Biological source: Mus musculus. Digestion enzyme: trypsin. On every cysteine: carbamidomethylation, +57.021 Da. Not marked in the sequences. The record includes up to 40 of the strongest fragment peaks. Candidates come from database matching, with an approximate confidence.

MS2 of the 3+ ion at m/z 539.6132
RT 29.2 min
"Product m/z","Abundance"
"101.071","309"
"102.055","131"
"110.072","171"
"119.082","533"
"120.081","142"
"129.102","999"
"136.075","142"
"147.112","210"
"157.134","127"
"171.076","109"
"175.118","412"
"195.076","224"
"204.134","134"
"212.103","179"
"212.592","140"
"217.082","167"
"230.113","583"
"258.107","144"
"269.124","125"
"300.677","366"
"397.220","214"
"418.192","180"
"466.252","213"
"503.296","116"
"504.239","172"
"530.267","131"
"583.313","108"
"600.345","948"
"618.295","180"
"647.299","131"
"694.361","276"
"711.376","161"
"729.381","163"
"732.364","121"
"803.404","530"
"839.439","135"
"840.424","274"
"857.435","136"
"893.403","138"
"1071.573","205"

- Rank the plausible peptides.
  TQSTQTLQEPGNKGK
Confidence in the match: 99%

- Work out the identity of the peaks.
  101.071 = Q immonium, 102.055 = E immonium, 129.102 = y1-H2O, 147.112 = y1, 204.134 = y2, 212.103 = b2-H2O, 230.113 = b2, 258.107 = internal QE, 269.124 = internal PGN, 300.677 = y6(2+), 397.220 = internal PGNK, 418.192 = b4, 503.296 = y5, 583.313 = y6-NH3, 600.345 = y6, 647.299 = b6, 694.361 = y13(2+), 711.376 = y7-H2O, 729.381 = y7, 839.439 = y8-H2O, 840.424 = y8-NH3, 857.435 = y8, 1071.573 = y10

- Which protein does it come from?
  Paired immunoglobulin-like receptor B (Pirb, P97484), residues 265 to 279 (shared; other genes: 1).

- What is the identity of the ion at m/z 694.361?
  The peak at m/z 694.361 is assigned to y13(2+), which represents the last 13 residues (STQTLQEPGNKGK), charge 2+.

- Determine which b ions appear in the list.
  b2, b4 and b6.